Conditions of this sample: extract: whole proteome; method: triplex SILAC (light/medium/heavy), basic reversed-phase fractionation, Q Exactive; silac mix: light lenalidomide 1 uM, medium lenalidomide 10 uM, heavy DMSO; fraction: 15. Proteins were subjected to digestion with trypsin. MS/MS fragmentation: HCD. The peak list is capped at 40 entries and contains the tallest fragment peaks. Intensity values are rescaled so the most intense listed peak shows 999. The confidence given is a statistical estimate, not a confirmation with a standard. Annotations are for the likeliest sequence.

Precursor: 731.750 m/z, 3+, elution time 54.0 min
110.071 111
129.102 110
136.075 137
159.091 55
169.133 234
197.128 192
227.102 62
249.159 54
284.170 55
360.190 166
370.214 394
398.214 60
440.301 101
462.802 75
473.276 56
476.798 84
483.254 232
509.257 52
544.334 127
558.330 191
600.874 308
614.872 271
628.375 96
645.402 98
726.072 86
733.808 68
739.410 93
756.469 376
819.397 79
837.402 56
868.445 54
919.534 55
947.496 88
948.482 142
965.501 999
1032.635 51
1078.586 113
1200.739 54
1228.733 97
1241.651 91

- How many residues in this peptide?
  Length: 19 residues.

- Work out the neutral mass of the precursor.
  2192.228 Da, calculated as (m/z − 1.00728) × 3.

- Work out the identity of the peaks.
  y2+ +HK at 284.170; y3+ +N at 398.214; y6+ +VEL at 739.410; y7+ +E at 868.445; y8+ +P at 965.501; y8++ at 483.254; y9+ +I at 1078.586; y10+ +Y at 1241.651; b4+ at 440.301; b6+ +ST at 628.375; b7+ +K at 756.469; b9++ +PV at 476.798; b10++ +Y at 558.330; b11+ +I at 1228.733; b11++ at 614.872; y1-H2O+ at 129.102; y8-H2O+ at 947.496; y8-NH3+ at 948.482; a11+ at 1200.739; parent-NH3+++ at 726.072; PV-CO internal at 169.133; PV internal at 197.128; PE internal at 227.102; PVY internal at 360.190; PVYI internal at 473.276; Imm-H at 110.071; Imm-Y at 136.075

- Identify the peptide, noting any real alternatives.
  {"LRGISTKPVYIPEVELNHK": "99%"}

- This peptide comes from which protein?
  E3 ubiquitin/ISG15 ligase TRIM25 (TRIM25, Q14258), residues 314 to 332.

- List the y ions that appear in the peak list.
  y2, y3, y6, y7, y8, y9 and y10.

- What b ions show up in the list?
  b4, b6, b7, b9, b10 and b11.

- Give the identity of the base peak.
  m/z 965.501 is identified as y8+, representing the last 8 residues (PEVELNHK), charge 1+.